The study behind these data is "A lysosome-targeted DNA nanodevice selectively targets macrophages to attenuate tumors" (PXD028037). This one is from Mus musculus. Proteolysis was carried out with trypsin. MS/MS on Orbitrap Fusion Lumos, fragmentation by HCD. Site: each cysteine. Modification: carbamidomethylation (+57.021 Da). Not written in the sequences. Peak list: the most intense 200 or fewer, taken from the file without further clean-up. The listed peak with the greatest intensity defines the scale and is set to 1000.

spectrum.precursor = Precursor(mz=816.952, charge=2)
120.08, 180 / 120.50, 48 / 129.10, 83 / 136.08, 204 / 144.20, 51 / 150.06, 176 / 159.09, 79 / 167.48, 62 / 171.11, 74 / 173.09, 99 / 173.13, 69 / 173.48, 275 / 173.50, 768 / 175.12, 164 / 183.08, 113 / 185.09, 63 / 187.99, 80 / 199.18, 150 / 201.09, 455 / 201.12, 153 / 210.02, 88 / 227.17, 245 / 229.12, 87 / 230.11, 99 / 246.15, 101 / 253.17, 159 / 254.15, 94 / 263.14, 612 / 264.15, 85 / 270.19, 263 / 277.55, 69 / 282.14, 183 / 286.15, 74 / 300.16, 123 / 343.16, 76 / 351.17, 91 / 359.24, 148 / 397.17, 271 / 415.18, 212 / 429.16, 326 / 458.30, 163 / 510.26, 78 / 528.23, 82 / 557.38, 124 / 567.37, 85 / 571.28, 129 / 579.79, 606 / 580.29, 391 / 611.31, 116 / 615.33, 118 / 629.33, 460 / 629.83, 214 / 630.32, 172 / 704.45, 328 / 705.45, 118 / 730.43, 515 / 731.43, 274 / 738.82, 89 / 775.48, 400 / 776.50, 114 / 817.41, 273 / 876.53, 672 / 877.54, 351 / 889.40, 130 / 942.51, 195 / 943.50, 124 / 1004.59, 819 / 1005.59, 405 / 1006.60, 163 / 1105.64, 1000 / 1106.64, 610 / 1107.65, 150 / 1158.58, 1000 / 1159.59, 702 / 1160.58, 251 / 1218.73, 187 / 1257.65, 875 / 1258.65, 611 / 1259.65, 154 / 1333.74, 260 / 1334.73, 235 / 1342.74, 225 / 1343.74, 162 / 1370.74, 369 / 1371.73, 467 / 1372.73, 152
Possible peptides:
* EAVDLTQTAFVVIAR	99%
Modifications: none
Calculated mass: 1631.8883 Da
Share of listed intensity explained: 55%
Bonds covered: 13 of 14
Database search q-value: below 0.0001
From protein: Phosphoacetylglucosamine mutase (Pgm3, Q9CYR6)
Position in protein: 113-127
Protein's organism: Mus musculus
Precursor neutral mass: 1631.889 Da
Peaks accounted for: 175.12 (y1); 246.15 (y2); 359.24 (y3); 458.30 (y4); 557.38 (y5); 704.45 (y6); 775.48 (y7); 876.53 (y8); 1004.59 (y9); 1105.64 (y10); 1218.73 (y11); 1333.74 (y12); 201.09 (b2); 300.16 (b3); 415.18 (b4); 183.08 (b2-H2O); 282.14 (b3-H2O); 397.17 (b4-H2O); 510.26 (b5-H2O); 611.31 (b6-H2O); 1158.58 (b11-NH3); 1257.65 (b12-NH3); 173.09 (a2); 201.12 (int. DL-CO); 229.12 (int. DL); 230.11 (int. TQ); 120.08 (immonium F); 705.45 (y6 M+1); 877.54 (y8 M+1); 1005.59 (y9 M+1); 1006.60 (y9 M+2); 1106.64 (y10 M+1); 1107.65 (y10 M+2); 1159.59 (b11-NH3 M+1); 1160.58 (b11-NH3 M+2); 1258.65 (b12-NH3 M+1); 1259.65 (b12-NH3 M+2)